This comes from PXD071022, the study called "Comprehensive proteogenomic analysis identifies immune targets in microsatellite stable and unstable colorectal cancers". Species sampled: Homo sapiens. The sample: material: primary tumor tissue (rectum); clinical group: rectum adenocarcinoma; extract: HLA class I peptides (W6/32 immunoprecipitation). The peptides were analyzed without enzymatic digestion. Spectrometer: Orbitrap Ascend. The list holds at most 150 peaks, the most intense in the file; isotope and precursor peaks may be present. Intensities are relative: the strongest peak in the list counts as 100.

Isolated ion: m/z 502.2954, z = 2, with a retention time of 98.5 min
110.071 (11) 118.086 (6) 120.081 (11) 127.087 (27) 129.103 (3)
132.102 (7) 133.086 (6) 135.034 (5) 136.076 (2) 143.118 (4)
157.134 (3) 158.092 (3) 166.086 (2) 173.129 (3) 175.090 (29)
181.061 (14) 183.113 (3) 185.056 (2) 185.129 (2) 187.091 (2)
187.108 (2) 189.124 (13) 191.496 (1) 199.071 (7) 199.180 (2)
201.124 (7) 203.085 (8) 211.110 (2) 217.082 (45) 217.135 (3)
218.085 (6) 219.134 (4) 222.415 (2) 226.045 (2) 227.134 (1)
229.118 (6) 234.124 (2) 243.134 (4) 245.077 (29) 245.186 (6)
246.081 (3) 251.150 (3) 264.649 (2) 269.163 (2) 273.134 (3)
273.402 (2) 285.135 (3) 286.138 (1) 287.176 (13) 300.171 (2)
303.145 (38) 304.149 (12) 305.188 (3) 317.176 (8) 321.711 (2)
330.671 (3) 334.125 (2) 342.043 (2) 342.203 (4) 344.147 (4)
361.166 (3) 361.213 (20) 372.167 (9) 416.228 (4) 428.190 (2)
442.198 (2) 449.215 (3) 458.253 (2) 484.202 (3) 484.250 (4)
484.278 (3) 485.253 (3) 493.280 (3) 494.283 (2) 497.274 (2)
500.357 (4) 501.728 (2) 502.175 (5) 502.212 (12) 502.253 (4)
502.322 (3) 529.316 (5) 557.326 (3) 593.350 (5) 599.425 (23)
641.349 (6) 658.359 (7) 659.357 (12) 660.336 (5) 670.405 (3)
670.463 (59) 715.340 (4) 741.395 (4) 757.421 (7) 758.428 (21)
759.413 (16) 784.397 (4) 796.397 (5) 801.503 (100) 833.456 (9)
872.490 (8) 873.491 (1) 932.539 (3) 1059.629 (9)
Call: AMMAVRVLL
Posterior probability: 0.99
Runners-up: none in contention
Elemental formula: C44H82N12O10S2
Error: +4.4 ppm
Explained intensity: 32%
Bond coverage: 8 of 8
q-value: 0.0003
Measured neutral mass: 1002.576 Da
Order not fixed by the main ion series: none
Peak labels:
132.102 y1
175.090 a2
203.085 b2
245.186 y2
330.671 b6^2
334.125 b3
458.253 internal-MAVR
500.357 y4
599.425 y5
660.336 b6
670.463 y6
741.395 b7-H2O
801.503 y7
872.490 b8
873.491 b8 isotope
932.539 y8
Probable co-eluting peptide: DEVELIHF (2+), giving y1 166.086, b2 245.077, y2 303.145, b3 344.147, y3 416.228, y4 529.316, y5 658.359, y6 757.421